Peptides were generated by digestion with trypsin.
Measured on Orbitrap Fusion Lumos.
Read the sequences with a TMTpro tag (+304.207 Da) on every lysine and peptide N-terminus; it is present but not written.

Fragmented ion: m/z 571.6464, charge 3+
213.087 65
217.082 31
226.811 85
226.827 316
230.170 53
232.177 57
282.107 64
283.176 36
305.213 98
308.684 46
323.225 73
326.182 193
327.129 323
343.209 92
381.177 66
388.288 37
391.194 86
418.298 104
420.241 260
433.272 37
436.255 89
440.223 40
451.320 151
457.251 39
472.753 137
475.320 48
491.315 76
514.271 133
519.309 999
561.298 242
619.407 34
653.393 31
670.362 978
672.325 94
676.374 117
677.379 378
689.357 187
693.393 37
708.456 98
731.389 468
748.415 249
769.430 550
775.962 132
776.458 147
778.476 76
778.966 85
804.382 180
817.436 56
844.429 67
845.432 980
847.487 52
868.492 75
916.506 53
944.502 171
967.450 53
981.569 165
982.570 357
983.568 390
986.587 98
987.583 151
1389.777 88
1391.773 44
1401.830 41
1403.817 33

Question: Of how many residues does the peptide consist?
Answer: Length: 14 residues.

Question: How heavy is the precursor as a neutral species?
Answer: Evaluating 3 × (m/z − 1.00728) gives 1711.917 Da.

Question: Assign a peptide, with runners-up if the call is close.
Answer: DVPDNVVVGGNPAR, 99%

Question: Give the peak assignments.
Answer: b2 = 519.309 | b5 = 845.432 | y7 = 670.362 | y8 = 769.430 | b4 = 731.389 | PDN internal = 327.129 | b1 = 420.241 | y3-17 = 326.182 | b6 = 944.502 | y5 = 514.271 | intact tag = 305.213 | y3 = 343.209 | a2 = 491.315 | y9 = 868.492 | PD internal = 213.087 | a5 = 817.436 | a6 = 916.506 | y4-17 = 440.223 | y4 = 457.251